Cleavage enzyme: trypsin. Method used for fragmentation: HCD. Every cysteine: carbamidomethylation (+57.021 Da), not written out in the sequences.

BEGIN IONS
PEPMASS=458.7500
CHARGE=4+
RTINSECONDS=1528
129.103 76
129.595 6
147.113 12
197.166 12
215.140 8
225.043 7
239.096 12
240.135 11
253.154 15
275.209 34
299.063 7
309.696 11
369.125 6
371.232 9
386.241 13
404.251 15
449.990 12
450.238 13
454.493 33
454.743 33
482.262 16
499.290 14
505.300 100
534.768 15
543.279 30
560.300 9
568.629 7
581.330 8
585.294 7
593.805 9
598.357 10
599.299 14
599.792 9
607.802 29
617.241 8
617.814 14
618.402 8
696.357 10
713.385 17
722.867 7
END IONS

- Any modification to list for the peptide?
  No, none to report.

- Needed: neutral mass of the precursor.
  By the relation M = (m/z − 1.00728) × 4, M is 1830.971 Da.

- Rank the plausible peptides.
  KIEQVDKEDEITEKK
P(correct): 0.99

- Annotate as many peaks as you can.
  129.103: y1-H2O+
129.595: y2-NH3++
147.113: y1+
215.140: internal-IT
253.154: y4++
275.209: y2+
309.696: y5++
371.232: b3+
386.241: y3-H2O+
404.251: y3+
454.493: p-NH3++++
454.743: p-NH3++++ isotope
482.262: b4-NH3+
499.290: b4+
505.300: y4+
534.768: b9-NH3++
543.279: b9++
560.300: y9++
568.629: y14+++
581.330: b5-NH3+
598.357: b5+
607.802: b10++
617.814: y10++
696.357: b6-NH3+
713.385: b6+
722.867: y12-NH3++

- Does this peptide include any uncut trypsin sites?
  The peptide has 3, after K1, K7 and K14.

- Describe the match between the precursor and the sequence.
  Compared with the calculated m/z (458.7466), the error amounts to +7.3 ppm.